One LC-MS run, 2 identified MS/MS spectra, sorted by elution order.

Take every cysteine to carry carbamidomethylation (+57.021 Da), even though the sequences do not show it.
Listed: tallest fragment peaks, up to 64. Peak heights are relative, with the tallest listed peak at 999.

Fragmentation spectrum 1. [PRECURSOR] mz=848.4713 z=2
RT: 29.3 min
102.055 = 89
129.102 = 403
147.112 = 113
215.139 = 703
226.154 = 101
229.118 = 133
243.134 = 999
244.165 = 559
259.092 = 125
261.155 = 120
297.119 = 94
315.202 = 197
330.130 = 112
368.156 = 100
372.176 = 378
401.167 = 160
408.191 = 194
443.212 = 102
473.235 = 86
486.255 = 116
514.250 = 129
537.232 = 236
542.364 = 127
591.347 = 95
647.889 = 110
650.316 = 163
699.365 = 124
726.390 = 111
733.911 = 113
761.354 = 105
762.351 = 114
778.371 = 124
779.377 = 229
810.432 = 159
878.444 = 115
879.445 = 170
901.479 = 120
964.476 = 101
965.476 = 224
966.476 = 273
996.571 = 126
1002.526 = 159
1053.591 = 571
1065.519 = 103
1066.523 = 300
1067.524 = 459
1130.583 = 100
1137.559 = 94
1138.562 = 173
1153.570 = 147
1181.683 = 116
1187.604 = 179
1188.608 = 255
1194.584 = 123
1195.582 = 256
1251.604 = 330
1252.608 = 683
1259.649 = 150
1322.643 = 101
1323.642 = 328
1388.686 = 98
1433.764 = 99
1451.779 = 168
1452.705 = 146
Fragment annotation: 147.112 -> y1, 244.165 -> y2, 315.202 -> y3, 542.364 -> y5, 996.571 -> y9, 1053.591 -> y10, 1181.683 -> y11, 591.347 -> y11(2+), 647.889 -> y12(2+), 733.911 -> y14(2+), 229.118 -> b2, 401.167 -> b4, 514.250 -> b5, 699.365 -> b7, 1153.570 -> b11, 1451.779 -> b14, 726.390 -> b14(2+), 129.102 -> y1-18, 226.154 -> y2-18, 1433.764 -> b14-18, 486.255 -> a5, 102.055 -> imm E
Possible identities:
1. VEGDLKGPEIDVKAPK via the M+1 peak (very high, 99%)

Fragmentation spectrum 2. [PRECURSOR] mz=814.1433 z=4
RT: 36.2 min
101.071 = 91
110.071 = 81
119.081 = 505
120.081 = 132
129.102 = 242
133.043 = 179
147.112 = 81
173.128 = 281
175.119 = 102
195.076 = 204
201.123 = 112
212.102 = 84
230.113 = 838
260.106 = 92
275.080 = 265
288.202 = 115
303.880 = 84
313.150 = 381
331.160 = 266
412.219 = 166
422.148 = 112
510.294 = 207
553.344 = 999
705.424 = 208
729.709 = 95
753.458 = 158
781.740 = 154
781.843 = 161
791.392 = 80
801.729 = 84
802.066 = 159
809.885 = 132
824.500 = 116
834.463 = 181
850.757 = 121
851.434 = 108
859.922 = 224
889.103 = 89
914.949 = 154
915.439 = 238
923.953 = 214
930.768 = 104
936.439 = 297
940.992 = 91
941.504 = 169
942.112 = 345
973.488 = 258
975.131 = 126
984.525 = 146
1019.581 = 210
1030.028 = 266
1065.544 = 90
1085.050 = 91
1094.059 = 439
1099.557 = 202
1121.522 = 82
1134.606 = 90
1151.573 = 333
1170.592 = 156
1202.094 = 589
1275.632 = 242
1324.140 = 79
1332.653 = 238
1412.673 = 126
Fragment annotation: 147.112 -> y1, 705.424 -> y6, 834.463 -> y7, 1019.581 -> y9, 510.294 -> y9(2+), 1134.606 -> y10, 791.392 -> y13(2+), 859.922 -> y14(2+), 923.953 -> y15(2+), 973.488 -> y16(2+), 1030.028 -> y17(2+), 1065.544 -> y18(2+), 1094.059 -> y19(2+), 729.709 -> y19(3+), 1151.573 -> y20(2+), 1202.094 -> y21(2+), 801.729 -> y21(3+), 1275.632 -> y22(2+), 850.757 -> y22(3+), 1332.653 -> y23(2+), 1412.673 -> y24(2+), 942.112 -> y24(3+), 975.131 -> y25(3+), 230.113 -> b2, 331.160 -> b3, 129.102 -> y1-18, 914.949 -> y15-18(2+), 915.439 -> y15-17(2+), 1085.050 -> y19-18(2+), 1324.140 -> y23-17(2+), 212.102 -> b2-18, 313.150 -> b3-18, 412.219 -> b4-18, 809.885 -> precursor-17(4+), 173.128 -> int. TV-28, 201.123 -> int. TV, 260.106 -> int. VC, 275.080 -> int. CN, 422.148 -> int. CNF, 101.071 -> imm Q, 110.071 -> imm H, 120.081 -> imm F, 133.043 -> imm C(cam), 802.066 -> y21(3+) isotope
Possible identities:
1. TQTVCNFTDGALVQHQEW(+3.99)DGKESTITRK (high, 85%)
2. something unlisted (very low, 15%)

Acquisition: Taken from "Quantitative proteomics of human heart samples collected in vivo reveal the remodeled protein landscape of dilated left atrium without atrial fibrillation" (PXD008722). The sample is from Homo sapiens. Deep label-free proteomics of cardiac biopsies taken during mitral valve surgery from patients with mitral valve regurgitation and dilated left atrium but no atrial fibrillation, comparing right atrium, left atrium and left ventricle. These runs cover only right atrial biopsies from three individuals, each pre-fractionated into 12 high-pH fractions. The sample: material: right atrium biopsy; clinical group: mitral valve regurgitation; fraction: 2. Peptides were generated by digestion with trypsin. Fragmentation: HCD; instrument: Q Exactive.